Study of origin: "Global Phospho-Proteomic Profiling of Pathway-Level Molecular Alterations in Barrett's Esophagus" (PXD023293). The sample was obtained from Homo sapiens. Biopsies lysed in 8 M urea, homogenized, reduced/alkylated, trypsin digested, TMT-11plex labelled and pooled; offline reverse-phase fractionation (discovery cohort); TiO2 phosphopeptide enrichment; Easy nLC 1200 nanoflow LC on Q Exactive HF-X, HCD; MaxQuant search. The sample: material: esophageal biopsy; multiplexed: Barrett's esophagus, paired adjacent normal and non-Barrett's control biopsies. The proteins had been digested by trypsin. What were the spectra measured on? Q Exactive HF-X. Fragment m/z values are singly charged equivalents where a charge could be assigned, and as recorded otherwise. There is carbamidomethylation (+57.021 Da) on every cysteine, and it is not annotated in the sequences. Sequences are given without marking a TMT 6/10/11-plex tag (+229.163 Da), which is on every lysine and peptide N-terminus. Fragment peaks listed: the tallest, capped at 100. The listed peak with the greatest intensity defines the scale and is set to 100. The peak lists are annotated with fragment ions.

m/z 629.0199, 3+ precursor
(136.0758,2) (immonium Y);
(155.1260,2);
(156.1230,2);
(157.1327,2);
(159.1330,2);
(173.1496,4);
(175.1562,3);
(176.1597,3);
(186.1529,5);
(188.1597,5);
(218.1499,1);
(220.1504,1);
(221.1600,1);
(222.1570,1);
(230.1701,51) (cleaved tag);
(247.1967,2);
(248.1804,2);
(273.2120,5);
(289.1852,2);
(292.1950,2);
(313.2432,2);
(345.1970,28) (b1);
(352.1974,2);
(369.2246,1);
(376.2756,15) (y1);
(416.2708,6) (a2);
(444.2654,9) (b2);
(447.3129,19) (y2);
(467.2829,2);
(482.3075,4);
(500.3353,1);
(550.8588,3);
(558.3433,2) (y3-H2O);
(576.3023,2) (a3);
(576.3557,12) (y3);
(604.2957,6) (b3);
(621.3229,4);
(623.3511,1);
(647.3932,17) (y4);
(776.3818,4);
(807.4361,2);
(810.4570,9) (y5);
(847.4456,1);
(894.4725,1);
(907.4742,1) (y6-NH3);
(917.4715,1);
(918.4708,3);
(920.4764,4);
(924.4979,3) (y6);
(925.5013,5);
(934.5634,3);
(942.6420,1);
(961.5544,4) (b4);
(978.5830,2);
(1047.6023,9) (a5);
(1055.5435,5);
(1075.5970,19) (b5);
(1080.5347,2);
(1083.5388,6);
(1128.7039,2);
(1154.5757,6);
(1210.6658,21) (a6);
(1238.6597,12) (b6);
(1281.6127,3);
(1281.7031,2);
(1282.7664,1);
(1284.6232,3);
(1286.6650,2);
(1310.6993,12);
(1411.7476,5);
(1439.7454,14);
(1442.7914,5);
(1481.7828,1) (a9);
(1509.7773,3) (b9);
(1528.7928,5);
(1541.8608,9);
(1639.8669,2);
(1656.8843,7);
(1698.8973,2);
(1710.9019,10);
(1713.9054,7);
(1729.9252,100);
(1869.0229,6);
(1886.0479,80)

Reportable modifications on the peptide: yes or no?
Modifications to report: none.

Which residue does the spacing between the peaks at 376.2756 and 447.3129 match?
Observed 71.0373, residue mass 71.0371, matched to alanine (A).

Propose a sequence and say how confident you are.
DVCKNYAEAK [near certain, 99%]

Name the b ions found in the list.
b1, b2, b3, b4, b5, b6 and b9.